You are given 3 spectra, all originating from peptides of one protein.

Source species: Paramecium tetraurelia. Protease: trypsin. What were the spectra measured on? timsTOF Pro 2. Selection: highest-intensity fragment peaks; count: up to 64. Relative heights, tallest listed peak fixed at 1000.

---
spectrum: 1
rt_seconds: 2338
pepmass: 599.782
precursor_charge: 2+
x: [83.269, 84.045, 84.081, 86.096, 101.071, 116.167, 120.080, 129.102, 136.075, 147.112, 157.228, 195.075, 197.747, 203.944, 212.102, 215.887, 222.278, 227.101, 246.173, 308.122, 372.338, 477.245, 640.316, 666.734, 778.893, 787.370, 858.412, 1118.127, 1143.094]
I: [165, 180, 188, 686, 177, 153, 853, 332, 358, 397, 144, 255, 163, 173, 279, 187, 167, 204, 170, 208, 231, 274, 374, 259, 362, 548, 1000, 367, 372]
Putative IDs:
1) NPEAFYC(+57.02)VAK (confidence 0.99)
Labelled peaks: Imm-E-H2O at 84.045 | Imm-K-NH3 at 84.081 | Imm-F at 120.080 | y1-H2O at 129.102 | Imm-Y at 136.075 | y1 at 147.112 | b2-NH3 at 195.075 | b2 at 212.102 | int(PE) at 227.101 | y4 at 477.245 | y5 at 640.316 | y6 at 787.370 | y7 at 858.412

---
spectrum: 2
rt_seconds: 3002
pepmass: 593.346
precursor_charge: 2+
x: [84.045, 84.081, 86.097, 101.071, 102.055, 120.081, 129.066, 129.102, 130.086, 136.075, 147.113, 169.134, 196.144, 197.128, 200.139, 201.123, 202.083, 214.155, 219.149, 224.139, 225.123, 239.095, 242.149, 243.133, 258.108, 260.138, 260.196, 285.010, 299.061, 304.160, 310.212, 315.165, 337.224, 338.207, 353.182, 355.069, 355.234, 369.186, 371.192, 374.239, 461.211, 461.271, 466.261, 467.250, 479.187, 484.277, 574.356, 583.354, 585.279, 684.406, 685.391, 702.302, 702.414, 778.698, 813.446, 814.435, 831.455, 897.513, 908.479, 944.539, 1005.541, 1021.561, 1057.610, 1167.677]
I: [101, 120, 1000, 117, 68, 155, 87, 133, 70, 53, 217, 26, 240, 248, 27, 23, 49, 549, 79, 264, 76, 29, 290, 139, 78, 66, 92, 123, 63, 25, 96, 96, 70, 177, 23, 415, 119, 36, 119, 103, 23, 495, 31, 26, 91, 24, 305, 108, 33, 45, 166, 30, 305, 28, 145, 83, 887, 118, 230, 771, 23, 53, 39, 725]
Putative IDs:
1) QLIEQISNLK (confidence 0.99)
Labelled peaks: Imm-E-H2O at 84.045 | Imm-K-NH3 at 84.081 | Imm-L/I at 86.097 | a1 at 101.071 | Imm-E at 102.055 | y1-H2O at 129.102 | y1-NH3 at 130.086 | y1 at 147.113 | int(IS) at 201.123 | int(SN) at 202.083 | a2 at 214.155 | b2-H2O at 224.139 | b2-NH3 at 225.123 | b2 at 242.149 | int(IE) at 243.133 | int(EQ) at 258.108 | y2 at 260.196 | int(ISN) at 315.165 | b3-H2O at 337.224 | b3-NH3 at 338.207 | int(IEQ-H2O) at 353.182 | b3 at 355.234 | int(IEQ) at 371.192 | y3 at 374.239 | y4 at 461.271 | b4-H2O at 466.261 | b4-NH3 at 467.250 | b4 at 484.277 | y5 at 574.356 | y6-H2O at 684.406 | y6-NH3 at 685.391 | y6 at 702.414 | y7-H2O at 813.446 | y7-NH3 at 814.435 | y7 at 831.455 | b8-H2O at 908.479 | y8 at 944.539 | b9-H2O at 1021.561

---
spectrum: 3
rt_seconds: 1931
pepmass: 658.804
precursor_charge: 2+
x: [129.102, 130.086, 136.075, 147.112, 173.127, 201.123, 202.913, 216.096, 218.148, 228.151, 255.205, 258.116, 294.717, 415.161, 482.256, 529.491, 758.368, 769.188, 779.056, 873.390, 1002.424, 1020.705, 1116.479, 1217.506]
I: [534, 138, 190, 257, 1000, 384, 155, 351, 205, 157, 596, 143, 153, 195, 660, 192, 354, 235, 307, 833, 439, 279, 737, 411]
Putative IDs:
1) VTNEDEFTYAK (confidence 0.99)
Labelled peaks: y1-H2O at 129.102 | y1-NH3 at 130.086 | Imm-Y at 136.075 | y1 at 147.112 | a2 at 173.127 | b2 at 201.123 | int(TN) at 216.096 | y2 at 218.148 | y4 at 482.256 | y6 at 758.368 | y7 at 873.390 | y8 at 1002.424 | y9 at 1116.479 | y10 at 1217.506

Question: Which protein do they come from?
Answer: Deacetylase sirtuin-type domain-containing protein (GSPATT00035536001, A0C6J0).

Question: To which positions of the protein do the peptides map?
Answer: QLIEQISNLK (179-188), VTNEDEFTYAK (189-199), NPEAFYCVAK (260-269).

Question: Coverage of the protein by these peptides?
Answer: 31/449 residues (7%).